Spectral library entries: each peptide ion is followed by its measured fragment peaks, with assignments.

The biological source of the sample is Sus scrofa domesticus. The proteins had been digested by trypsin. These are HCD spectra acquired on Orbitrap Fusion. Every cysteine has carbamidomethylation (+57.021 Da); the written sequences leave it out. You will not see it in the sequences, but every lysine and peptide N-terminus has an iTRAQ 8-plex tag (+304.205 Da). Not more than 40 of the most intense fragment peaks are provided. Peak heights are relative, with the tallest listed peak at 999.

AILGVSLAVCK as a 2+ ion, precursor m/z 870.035
```
141.094 : 136
143.101 : 200
145.100 : 88
147.110 : 150
161.111 : 95
163.111 : 184
189.090 : 96
201.180 : 259
203.184 : 291
205.191 : 87
219.191 : 161
221.194 : 176
234.133 : 135
304.225 : 75
305.208 : 186
348.250 : 81 [a1]
376.244 : 999 [b1]
404.276 : 101
416.251 : 404
420.252 : 142
451.314 : 264 [y1]
461.336 : 143 [a2]
475.314 : 81
489.329 : 511 [b2]
548.370 : 181
602.414 : 224 [b3]
611.344 : 251 [y2]
659.435 : 238 [b4]
710.414 : 123 [y3]
758.505 : 184 [b5]
781.451 : 119 [y4]
827.530 : 86 [b6-18]
845.536 : 117 [b6]
940.612 : 90 [b7-18]
967.512 : 78
981.567 : 134 [y6]
1029.658 : 149 [b8]
1137.654 : 131 [y8]
1250.737 : 92 [y9]
1434.863 : 161
```
Match confidence: very high, 99%

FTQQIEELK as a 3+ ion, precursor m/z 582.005
```
129.066 : 108
141.094 : 221
143.101 : 129
145.110 : 86
147.110 : 241
153.108 : 103
197.129 : 132
201.182 : 196
203.184 : 429
205.191 : 94
212.103 : 90 [internal TQ-18]
215.139 : 85 [internal IE-28]
219.193 : 186
221.195 : 376
230.114 : 144 [internal TQ]
240.098 : 91
241.082 : 95 [internal EE-18]
243.134 : 99 [internal IE]
259.093 : 111 [internal EE]
268.161 : 183
305.208 : 280
332.190 : 215
405.225 : 94
424.282 : 159 [a1]
451.315 : 999 [y1]
452.272 : 838
509.296 : 79
535.314 : 353 [b2-18]
553.325 : 338 [b2]
564.398 : 423 [y2]
570.353 : 83
663.372 : 127 [b3-18]
681.383 : 500 [b3]
693.441 : 211 [y3]
698.411 : 141
781.448 : 131 [a4]
804.475 : 90 [y4-18]
809.442 : 785 [b4]
822.484 : 255 [y4]
922.526 : 90 [b5]
```
Match confidence: very high, 99%

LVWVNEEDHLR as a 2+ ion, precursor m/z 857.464
```
110.071 : 265 [imm. H]
139.087 : 119
141.094 : 234
143.101 : 180
147.110 : 252
149.117 : 129
159.104 : 122
175.119 : 500 [y1]
201.181 : 219
203.184 : 324
205.191 : 157
219.192 : 128
221.194 : 188
304.226 : 143
305.207 : 234
390.297 : 170 [a1]
418.292 : 999 [b1]
425.262 : 836 [y3]
451.315 : 190
473.284 : 280
517.360 : 365 [b2]
524.252 : 119
533.255 : 136
540.289 : 108 [y4]
572.778 : 140
581.785 : 159
649.315 : 184
663.316 : 403
698.834 : 357
699.334 : 387
703.439 : 110 [b3]
734.353 : 273
787.405 : 192
912.415 : 151 [y7]
971.526 : 190
1011.486 : 203 [y8]
1102.567 : 104
1197.565 : 386 [y9]
1296.630 : 384 [y10]
1409.724 : 408
```
Match confidence: very high, 99%

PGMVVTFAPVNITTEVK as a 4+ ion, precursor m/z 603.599
```
136.076 : 123
141.093 : 104
143.102 : 168
145.100 : 111
147.110 : 113
169.134 : 292 [internal PV-28]
183.113 : 101
197.129 : 225 [internal PV]
200.140 : 99
201.178 : 175
203.184 : 150
219.189 : 189
221.129 : 154 [internal TF-28]
221.194 : 154
249.123 : 102 [internal TF]
305.208 : 218
311.172 : 657 [internal PVN]
345.199 : 90
382.209 : 77 [internal APVN]
396.261 : 101
424.256 : 135 [internal PVNI]
436.252 : 107
451.313 : 793 [y1]
459.282 : 473 [b2]
550.383 : 390 [y2]
562.330 : 190 [a3]
590.323 : 999 [b3]
661.405 : 120 [y3-18]
679.430 : 137 [y3]
689.391 : 658 [b4]
763.372 : 85
780.472 : 208 [y4]
788.459 : 205 [b5]
845.495 : 82
871.499 : 198 [b6-18]
881.518 : 248 [y5]
889.508 : 101 [b6]
921.496 : 80
1107.613 : 129 [b8]
1108.633 : 124 [y7]
```
Match confidence: very high, 99%